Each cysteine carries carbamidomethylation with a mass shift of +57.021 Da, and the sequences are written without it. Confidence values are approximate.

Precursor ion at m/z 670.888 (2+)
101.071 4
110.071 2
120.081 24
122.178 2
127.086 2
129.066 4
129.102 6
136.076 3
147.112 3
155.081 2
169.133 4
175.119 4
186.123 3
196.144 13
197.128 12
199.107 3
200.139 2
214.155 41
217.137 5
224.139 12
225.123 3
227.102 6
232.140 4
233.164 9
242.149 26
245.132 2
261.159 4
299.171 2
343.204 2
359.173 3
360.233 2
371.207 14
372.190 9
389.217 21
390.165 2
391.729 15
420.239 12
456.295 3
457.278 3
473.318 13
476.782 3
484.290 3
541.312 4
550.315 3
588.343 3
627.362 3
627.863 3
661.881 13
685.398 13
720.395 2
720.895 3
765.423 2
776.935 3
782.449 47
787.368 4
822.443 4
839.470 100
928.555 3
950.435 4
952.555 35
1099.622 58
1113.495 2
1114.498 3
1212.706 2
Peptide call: QIFIGPPDIKGR
Probability: 0.99
Modifications: none; Chemical formula: C62H101N17O16; Matched intensity: 83%; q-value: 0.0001; Protein: Mitochondrial inner membrane m-AAA protease component AFG3L2 (AFG3L2, Q9Y4W6); Protein positions: 472-483; Organism: Homo sapiens; Order taken from the database: none
Assigned peaks: 839.470 is y8+ | 1099.622 is y10+ | 782.449 is y7+ | 214.155 is a2+ | 952.555 is y9+ | 242.149 is b2+ | 120.081 is Imm-F | 389.217 is b3+ | 391.729 is y7++ | 371.207 is b3-H2O+ | 661.881 is precursor-H2O++ | 473.318 is y4+ | 685.398 is y6+ | 420.239 is y8++ | 224.139 is b2-H2O+ | 372.190 is b3-NH3+ | 233.164 is internal-IF-CO | 822.443 is y8-NH3+ | 261.159 is internal-IF | 175.119 is y1+ | 232.140 is y2+ | 101.071 is a1+ | 541.312 is b5-H2O+ | 476.782 is y9++ | 550.315 is y10++ | 456.295 is y4-NH3+ | 186.123 is internal-KG | 484.290 is b4-H2O+ | 588.343 is y5+ | 225.123 is b2-NH3+ | 360.233 is y3+ | 155.081 is internal-GP | 127.086 is internal-GP-CO | 765.423 is y7-NH3+ | 343.204 is y6++ | 1212.706 is y11+

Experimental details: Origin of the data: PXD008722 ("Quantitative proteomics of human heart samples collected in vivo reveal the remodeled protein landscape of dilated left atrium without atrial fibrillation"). The material is from Homo sapiens. Sample details: material: right atrium biopsy; clinical group: mitral valve regurgitation; fraction: 4. Digestion: trypsin. These are HCD spectra acquired on Q Exactive.